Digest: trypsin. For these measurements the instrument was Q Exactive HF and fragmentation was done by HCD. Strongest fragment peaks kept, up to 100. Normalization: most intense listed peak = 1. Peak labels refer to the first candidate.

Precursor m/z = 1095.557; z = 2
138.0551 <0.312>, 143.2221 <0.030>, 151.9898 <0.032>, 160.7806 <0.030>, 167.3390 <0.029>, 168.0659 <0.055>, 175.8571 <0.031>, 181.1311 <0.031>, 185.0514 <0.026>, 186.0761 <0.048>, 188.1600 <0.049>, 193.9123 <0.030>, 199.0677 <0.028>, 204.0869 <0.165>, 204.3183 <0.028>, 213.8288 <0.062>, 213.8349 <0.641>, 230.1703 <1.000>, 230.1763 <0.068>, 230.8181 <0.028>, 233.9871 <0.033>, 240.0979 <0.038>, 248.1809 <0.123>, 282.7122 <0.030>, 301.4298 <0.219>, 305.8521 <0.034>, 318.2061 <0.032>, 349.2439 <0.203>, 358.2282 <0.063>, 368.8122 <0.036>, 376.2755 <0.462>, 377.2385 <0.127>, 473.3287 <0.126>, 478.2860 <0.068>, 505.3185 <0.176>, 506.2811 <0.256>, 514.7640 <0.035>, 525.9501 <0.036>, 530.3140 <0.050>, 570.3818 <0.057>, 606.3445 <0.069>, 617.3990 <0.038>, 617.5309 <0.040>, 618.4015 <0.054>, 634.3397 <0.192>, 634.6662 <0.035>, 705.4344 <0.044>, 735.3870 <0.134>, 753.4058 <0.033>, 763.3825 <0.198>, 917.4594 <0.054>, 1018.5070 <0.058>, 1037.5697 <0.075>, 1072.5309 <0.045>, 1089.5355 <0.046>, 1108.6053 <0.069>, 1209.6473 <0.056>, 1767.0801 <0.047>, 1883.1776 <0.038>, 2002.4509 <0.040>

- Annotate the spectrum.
  y1 at 376.2755, y2 at 505.3185, y3 at 618.4015, y4 at 705.4344, y8 at 1037.5697, y9 at 1108.6053, y10 at 1209.6473, b1 at 377.2385, b2 at 506.2811, b3 at 634.3397, b4 at 763.3825, b6-CH4SO at 917.4594, b7-CH4SO at 1018.5070, b8-CH4SO at 1089.5355, a1 at 349.2439, a2 at 478.2860, a3 at 606.3445, a4 at 735.3870, cleaved tag at 230.1703

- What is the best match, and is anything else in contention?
  [TMT6plex]-FEQEM[Oxidation]ATAASSSSLEK[TMT6plex]
Chance of being right: 0.99

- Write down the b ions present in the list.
  b1, b2, b3 and b4.

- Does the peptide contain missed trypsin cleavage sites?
  It has none.

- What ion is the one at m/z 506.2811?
  m/z 506.2811 is labelled b2, which refers to the first 2 residues (FE), charge 1+.

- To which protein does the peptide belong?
  Actin, cytoplasmic 2 (Actg1, P63260), residues 223 to 238; the same sequence is also encoded elsewhere (other genes: 1).